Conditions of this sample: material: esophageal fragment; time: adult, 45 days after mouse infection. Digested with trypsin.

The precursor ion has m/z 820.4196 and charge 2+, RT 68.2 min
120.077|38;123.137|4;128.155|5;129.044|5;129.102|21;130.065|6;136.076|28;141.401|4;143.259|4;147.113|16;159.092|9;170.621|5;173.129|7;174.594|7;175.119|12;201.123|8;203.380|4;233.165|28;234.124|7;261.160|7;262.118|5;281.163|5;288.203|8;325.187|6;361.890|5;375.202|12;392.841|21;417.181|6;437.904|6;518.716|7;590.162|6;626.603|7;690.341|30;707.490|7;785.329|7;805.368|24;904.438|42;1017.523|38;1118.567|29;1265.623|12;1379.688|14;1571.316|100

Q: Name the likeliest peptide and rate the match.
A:
#1 LFNFTLVDESGEIR (0.99)

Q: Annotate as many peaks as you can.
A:
- 175.119: y1
- 288.203: y2
- 690.341: y6
- 805.368: y7
- 904.438: y8
- 1017.523: y9
- 1118.567: y10
- 1379.688: y12
- 261.160: b2
- 375.202: b3
- 233.165: a2
- 234.124: int. FN-CO
- 262.118: int. FN